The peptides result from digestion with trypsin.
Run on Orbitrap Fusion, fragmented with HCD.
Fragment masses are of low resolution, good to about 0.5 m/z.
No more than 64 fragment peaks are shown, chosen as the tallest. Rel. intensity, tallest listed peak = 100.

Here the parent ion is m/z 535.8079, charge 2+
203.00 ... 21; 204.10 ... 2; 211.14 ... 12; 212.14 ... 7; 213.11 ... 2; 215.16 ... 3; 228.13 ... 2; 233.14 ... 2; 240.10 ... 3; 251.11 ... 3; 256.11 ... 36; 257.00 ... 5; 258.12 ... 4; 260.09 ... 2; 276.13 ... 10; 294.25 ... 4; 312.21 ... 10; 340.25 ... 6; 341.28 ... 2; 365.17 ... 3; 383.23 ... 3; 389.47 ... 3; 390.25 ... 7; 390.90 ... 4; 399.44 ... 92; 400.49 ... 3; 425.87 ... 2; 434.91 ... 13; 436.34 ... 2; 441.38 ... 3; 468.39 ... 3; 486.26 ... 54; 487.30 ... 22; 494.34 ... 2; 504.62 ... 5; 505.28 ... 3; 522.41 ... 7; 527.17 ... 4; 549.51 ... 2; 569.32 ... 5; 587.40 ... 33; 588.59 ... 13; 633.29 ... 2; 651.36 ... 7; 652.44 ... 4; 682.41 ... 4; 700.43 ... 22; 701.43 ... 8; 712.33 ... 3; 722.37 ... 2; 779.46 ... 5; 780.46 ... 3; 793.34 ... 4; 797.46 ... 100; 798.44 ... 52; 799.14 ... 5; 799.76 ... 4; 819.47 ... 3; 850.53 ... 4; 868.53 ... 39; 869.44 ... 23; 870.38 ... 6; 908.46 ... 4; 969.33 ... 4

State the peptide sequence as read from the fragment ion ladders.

The neutral mass calculated from the precursor m/z 535.8079 and charge 2+ is 1069.601 Da.

The y ladder begins at 19.018 (water plus a proton) and is read from the C-terminus:
y2 276.13: +257.11 = perhaps A + W, or E + K/Q, or R + T (order unknown)
y4 486.26: +210.13 = perhaps L/I + P (order unknown)
y5 587.40: +101.14 = T
y6 700.43: +113.03 = L/I
y7 797.46: +97.03 = P
y8 868.53: +71.07 = A
From the end of the y ladder to the whole peptide (MH+): 202.08 = perhaps A + M, or C + V, or D + S, or T + T (order unknown)

That gives [gap 202.08]APLT[gap 210.13][gap 257.11]; these steps do not settle the rest. Any L could be I.

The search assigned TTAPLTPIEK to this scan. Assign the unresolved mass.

TT accounts for the 202.08 gap (calc. 202.095).
PI accounts for the 210.13 gap (calc. 210.137).
EK accounts for the 257.11 gap (calc. 257.138).
The whole peptide comes to 1069.602 Da, against 1069.601 measured.

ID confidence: firm
Ions assigned: 276.13 [y2+] | 486.26 [y4+] | 587.40 [y5+] | 700.43 [y6+] | 797.46 [y7+] | 399.44 [y7++] | 868.53 [y8+] | 434.91 [y8++] | 203.00 [b2+] | 569.32 [y5-H2O+] | 779.46 [y7-H2O+] | 850.53 [y8-H2O+] | 256.11 [b3-H2O+] | 487.30 [y4+ M+1] | 588.59 [y5+ M+1] | 701.43 [y6+ M+1] | 798.44 [y7+ M+1] | 869.44 [y8+ M+1]